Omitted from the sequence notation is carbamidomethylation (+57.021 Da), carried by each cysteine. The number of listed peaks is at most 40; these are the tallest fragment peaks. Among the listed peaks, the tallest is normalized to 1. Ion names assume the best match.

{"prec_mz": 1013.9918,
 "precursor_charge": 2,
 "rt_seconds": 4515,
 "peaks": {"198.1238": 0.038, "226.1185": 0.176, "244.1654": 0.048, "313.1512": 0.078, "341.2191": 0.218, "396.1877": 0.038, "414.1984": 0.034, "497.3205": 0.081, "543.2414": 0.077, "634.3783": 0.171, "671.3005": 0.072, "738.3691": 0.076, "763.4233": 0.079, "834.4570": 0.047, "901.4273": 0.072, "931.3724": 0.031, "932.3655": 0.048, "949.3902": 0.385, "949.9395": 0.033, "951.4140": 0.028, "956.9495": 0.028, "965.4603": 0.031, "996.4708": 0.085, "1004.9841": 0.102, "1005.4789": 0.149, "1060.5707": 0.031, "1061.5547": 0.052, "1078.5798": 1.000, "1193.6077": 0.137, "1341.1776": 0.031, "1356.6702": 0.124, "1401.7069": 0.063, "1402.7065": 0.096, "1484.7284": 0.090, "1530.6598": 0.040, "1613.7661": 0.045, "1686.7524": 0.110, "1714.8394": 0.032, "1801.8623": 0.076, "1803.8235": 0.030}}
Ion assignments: 244.17 y2; 341.22 y3; 497.32 y4; 634.38 y5; 763.42 y6; 834.46 y7; 1078.58 y9; 1193.61 y10; 1356.67 y11; 1484.73 y12; 1613.77 y13; 1801.86 y15; 901.43 y15(2+); 965.46 y16(2+); 226.12 b2; 313.15 b3; 414.20 b4; 543.24 b5; 671.30 b6; 949.39 b8; 1530.66 b13; 1686.75 b14; 1060.57 y9-H2O; 1061.55 y9-NH3; 956.95 y16-NH3(2+); 396.19 b4-H2O; 931.37 b8-H2O; 932.37 b8-NH3; 198.12 a2; 1004.98 p-H2O(2+); 1005.48 p-NH3(2+); 738.37 int PFAEHR
Rank 1: PQSTEQYDPFAEHRPPK [very high]
Chemical formula: C90H131N25O29
Calculated mass: 2025.9545 Da
Mass error: +7.2 ppm
Taxon: Homo sapiens
Cleavage: one end was not made by the enzyme
Order not fixed by the main ion series: P9-F10, P16-K17

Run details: Source species: Homo sapiens. Conditions of this sample: material: cells; extract: anti-Flag immunoprecipitation. The proteins underwent trypsin digestion. MS2 spectra: HCD, acquired on Q Exactive HF.